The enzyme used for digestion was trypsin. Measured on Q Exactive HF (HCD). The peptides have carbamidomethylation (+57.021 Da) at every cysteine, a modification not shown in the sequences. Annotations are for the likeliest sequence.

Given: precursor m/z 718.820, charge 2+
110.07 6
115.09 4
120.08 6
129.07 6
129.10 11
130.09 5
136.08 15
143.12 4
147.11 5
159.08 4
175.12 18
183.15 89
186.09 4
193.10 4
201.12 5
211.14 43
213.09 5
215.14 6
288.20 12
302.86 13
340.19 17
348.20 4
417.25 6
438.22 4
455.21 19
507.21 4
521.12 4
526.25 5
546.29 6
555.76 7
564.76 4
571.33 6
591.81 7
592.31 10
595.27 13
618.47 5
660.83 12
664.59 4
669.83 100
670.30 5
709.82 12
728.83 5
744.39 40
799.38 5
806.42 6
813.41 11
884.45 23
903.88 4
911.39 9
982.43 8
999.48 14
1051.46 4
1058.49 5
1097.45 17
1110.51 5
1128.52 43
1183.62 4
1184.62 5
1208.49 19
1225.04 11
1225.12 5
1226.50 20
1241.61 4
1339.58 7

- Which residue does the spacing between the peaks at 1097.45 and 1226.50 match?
  The peaks are 129.05 apart, matching glutamate (E) with residue mass 129.04.

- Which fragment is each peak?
  175.12: y1+; 288.20: y2+; 417.25: y3+; 546.29: y4+; 744.39: y6+; 911.39: y7+; 982.43: y8+; 1097.45: y9+; 1226.50: y10+; 1339.58: y11+; 670.30: y11++; 211.14: b2+; 340.19: b3+; 455.21: b4+; 526.25: b5+; 813.41: y7-H3PO4+; 884.45: y8-H3PO4+; 999.48: y9-H3PO4+; 1128.52: y10-H3PO4+; 1208.49: y10-H2O+; 564.76: y10-H3PO4++; 1241.61: y11-H3PO4+; 595.27: b6-H3PO4+; 1051.46: b10-H3PO4+; 183.15: a2+; 669.83: prec-H3PO4++; 709.82: prec-H2O++

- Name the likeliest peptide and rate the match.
  PIEDAS(ph)PTEELR (near certain)

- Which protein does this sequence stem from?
  Protein bassoon (BSN, Q9UPA5), residues 1099 to 1110 (shared; other genes: 1).

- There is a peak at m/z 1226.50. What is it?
  The peak at m/z 1226.50 belongs to y10+, i.e. the last 10 residues (EDASPTEELR), charge 1+.

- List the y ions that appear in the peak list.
  y1, y2, y3, y4, y6, y7, y8, y9, y10 and y11.

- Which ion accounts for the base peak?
  Ion: prec-H3PO4++. m/z: 669.83. Corresponds to the whole peptide after loss of phosphoric acid.